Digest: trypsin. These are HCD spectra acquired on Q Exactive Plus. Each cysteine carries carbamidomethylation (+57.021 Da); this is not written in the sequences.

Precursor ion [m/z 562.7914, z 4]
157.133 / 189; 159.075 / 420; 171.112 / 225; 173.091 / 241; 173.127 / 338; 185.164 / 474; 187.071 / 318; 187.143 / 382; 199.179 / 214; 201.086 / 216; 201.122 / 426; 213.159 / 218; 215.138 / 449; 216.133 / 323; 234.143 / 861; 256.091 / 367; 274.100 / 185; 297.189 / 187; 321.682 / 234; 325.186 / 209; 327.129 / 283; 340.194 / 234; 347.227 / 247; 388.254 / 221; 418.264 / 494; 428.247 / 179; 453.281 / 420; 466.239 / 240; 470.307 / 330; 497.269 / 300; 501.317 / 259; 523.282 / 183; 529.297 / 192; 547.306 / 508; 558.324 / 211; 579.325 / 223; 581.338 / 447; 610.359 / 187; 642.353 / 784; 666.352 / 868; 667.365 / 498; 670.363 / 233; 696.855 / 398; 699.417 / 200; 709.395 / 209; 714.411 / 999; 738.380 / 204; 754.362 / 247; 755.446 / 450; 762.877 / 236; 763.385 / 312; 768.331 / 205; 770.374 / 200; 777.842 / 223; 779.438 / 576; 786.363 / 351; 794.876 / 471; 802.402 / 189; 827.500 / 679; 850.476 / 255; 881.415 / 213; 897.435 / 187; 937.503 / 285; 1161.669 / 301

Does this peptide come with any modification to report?
Yes - oxidation on M8.

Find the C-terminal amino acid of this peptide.
Lysine, i.e. K.

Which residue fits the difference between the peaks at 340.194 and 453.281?
The residue mass of leucine or isoleucine (L/I) is 113.084, which matches the gap of 113.087.

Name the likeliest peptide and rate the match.
KGPGLQQM(ox)CLRTSDIEALSK
How sure: 99%

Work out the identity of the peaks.
201.122 (y4-NH3²⁺), 216.133 (y2-H2O), 234.143 (y2), 325.186 (int GPGL), 340.194 (b4), 347.227 (y3), 418.264 (y4), 453.281 (b5), 529.297 (y5-H2O), 547.306 (y5), 581.338 (b6), 696.855 (y12²⁺), 709.395 (b7), 738.380 (y13-CH4SO²⁺), 770.374 (y13²⁺), 786.363 (b14-NH3²⁺), 794.876 (b14²⁺)

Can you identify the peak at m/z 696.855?
m/z 696.855 is y12²⁺: the last 12 residues (CLRTSDIEALSK), charge 2+.

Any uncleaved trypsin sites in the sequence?
After K1 and R11; 2 in total.

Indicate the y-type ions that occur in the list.
y2, y3, y4, y5, y12 and y13.